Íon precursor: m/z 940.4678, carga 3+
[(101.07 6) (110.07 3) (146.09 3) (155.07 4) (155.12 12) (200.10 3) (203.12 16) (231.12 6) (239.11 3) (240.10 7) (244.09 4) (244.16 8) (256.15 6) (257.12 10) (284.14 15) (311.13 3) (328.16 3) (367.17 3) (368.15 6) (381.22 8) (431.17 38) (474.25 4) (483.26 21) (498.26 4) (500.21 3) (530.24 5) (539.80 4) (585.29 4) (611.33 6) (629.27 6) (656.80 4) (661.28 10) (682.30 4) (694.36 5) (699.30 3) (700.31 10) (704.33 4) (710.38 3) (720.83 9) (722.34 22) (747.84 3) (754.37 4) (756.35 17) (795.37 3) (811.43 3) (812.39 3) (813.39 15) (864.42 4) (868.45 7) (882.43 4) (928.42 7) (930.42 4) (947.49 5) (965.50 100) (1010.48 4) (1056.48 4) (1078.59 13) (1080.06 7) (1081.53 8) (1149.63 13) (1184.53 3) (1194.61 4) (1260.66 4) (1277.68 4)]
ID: VMPWM(+15.99)PTALDQQQQALPGTVTEHPK, leaning, 80%; or VM(+15.99)PWMPTALDQQQQALPGTVTEHPK, doubtful, 15%
The fragments leave the site open.
Peak labels (top candidate):
y2 244.16
y3 381.22
y6 710.38
y7 811.43
y8 868.45
y9 965.50
y9++ 483.26
y10 1078.59
y10++ 539.80
y11 1149.63
y12 1277.68
y20++ 1080.06
b2 231.12
b5 661.28
b8 930.42
y9-H2O 947.49
y9-H2O++ 474.25
y12-NH3 1260.66
a2 203.12
internal QA 200.10
internal DQ 244.09
internal PW-CO 256.15
internal QQ 257.12
internal PW 284.14
internal QQA 328.16
internal TEH 368.15
internal PWM(+15.99) 431.17
internal PTALD 498.26
internal DQQQ 500.21
internal PGTVTE 585.29
internal PWM(+15.99)PT 629.27
internal PWM(+15.99)PTA 700.31
Imm-Q 101.07
Imm-H 110.07

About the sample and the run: The sample originates from Homo sapiens. Experimental condition: material: ejaculated spermatozoa. The enzyme used for digestion was trypsin. Ions fragmented via HCD.